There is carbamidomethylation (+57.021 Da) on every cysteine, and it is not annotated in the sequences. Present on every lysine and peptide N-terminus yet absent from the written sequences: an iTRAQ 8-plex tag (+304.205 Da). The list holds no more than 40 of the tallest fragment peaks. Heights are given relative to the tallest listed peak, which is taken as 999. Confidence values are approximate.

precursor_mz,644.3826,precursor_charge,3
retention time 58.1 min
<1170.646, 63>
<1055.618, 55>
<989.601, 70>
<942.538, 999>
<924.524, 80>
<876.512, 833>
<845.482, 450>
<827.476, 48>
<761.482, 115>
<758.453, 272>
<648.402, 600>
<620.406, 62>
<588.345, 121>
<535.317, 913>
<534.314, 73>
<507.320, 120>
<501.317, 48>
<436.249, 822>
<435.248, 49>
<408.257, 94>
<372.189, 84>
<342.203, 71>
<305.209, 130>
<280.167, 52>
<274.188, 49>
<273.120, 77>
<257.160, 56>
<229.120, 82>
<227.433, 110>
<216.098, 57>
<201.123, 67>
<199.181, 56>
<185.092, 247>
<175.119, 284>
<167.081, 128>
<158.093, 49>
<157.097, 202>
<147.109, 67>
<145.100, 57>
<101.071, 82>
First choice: MVLLDLPSIGSQVVR - 0.99
Modifications: only the fixed ones
Formula: C79[13C]7H151N22[15N]O24S
Theoretical neutral mass: 1930.1228 Da
Explained intensity: 92%
Measured neutral mass: 1930.126 Da
Peak annotations: 175.119 = y1, 274.188 = y2, 501.317 = y4, 588.345 = y5, 758.453 = y7, 845.482 = y8, 942.538 = y9, 1055.618 = y10, 1170.646 = y11, 436.249 = b1, 535.317 = b2, 648.402 = b3, 761.482 = b4, 876.512 = b5, 989.601 = b6, 158.093 = y1-17, 257.160 = y2-17, 827.476 = y8-18, 924.524 = y9-18, 408.257 = a1, 507.320 = a2, 620.406 = a3, 157.097 = internal PS-28, 167.081 = internal PS-18, 185.092 = internal PS, 201.123 = internal SI, 216.098 = internal SQ, 229.120 = internal LD, 273.120 = internal GSQ, 342.203 = internal LLD, 372.189 = internal GSQV, 101.071 = imm(Q)

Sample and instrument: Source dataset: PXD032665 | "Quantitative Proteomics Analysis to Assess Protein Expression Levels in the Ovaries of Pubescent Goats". Sample from Capra hircus. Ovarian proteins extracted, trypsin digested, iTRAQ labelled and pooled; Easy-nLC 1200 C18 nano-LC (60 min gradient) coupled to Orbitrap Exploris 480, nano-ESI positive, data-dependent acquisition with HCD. Sample details: strain: Anhui white goat; material: ovary; itraq mix: prepubertal and pubertal ovaries. The digestion used trypsin.